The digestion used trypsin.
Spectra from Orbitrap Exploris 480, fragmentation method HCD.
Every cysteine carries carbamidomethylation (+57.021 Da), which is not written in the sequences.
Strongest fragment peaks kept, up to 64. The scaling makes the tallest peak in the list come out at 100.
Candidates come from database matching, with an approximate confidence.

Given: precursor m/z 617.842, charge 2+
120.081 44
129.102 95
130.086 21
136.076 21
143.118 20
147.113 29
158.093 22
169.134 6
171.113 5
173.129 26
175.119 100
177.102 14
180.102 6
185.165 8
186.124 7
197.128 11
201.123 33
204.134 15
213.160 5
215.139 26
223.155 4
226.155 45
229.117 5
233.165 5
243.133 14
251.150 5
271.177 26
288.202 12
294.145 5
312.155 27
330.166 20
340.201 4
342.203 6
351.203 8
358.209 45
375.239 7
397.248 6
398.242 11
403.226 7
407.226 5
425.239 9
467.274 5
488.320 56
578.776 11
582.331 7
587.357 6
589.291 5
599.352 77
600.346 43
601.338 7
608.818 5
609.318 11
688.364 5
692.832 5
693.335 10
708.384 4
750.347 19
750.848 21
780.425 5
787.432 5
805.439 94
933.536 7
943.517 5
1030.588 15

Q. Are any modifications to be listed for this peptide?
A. Negative.

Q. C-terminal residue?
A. R (arginine).

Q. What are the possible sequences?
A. {"GFPKPVMVGFR": "99%"}

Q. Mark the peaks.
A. Imm-F (120.081), y1-17 (158.093), y1 (175.119), a2 (177.102), y7^2 (403.226), y8^2 (467.274), y5 (609.318), y6 (708.384), y7 (805.439), y8 (933.536), y9 (1030.588)

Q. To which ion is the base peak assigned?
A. The m/z 175.119 peak is y1, meaning the last residue (R), charge 1+.

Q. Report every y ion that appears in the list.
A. y1, y5, y6, y7, y8 and y9.

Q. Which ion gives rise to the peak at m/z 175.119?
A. m/z 175.119 is labelled y1, which refers to the last residue (R), charge 1+.

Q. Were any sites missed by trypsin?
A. No missed cleavages.